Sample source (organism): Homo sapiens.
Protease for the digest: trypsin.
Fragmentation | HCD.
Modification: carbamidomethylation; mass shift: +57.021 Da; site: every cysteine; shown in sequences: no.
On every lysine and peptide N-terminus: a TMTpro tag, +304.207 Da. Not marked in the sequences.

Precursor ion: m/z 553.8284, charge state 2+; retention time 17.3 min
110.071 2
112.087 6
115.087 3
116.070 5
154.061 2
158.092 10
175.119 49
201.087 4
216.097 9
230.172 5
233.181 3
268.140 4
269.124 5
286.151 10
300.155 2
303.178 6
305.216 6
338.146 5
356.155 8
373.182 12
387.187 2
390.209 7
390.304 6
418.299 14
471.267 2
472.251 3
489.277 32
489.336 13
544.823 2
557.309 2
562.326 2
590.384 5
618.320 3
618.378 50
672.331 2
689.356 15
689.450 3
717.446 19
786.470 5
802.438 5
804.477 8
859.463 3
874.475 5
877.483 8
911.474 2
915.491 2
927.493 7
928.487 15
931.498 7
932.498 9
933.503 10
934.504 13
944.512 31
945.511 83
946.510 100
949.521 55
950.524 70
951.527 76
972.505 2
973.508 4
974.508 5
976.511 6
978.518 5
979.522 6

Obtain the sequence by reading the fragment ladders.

From precursor m/z 553.8284 and charge 2+, the neutral mass comes to 1105.642 Da.

The y ladder begins at 19.018 (water plus a proton) and is read from the C-terminus:
y1 175.119: +156.101 = R
y2 303.178: +128.059 = Q
y3 390.209: +87.031 = S
y4 489.277: +99.068 = V
y5 618.320: +129.043 = E
y6 689.356: +71.036 = A
Subtracting the last y ion from MH+: 417.29 = L/I with the terminal +304.21

b series read N-terminus first; origin at a proton (1.007):
b1 418.299: +417.292 = L/I with the terminal +304.21
b2 489.336: +71.037 = A
b3 618.378: +129.042 = E
b4 717.446: +99.068 = V
b5 804.477: +87.031 = S
From the last b ion to the whole peptide (MH+, less water): 284.16 = tentatively Q + R, order unknown

LAEVSQR matches; calculated mass 1105.642 Da. Caveat: nothing in these steps tells L from I.

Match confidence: 99%
Fragment assignments:
mz,ion
112.087,Imm-R-NH3
158.092,y(1)-NH3
175.119,y(1)
286.151,y(2)-NH3
300.155,internal-AEV
303.178,y(2)
305.216,intact tag
373.182,y(3)-NH3
387.187,internal-AEVS
390.209,y(3)
390.304,a(1)
418.299,b(1)
471.267,y(4)-H2O
472.251,y(4)-NH3
489.277,y(4)
489.336,b(2)
544.823,parent-H2O 2+
590.384,a(3)
618.320,y(5)
618.378,b(3)
672.331,y(6)-NH3
689.356,y(6)
689.450,a(4)
717.446,b(4)
786.470,b(5)-H2O
804.477,b(5)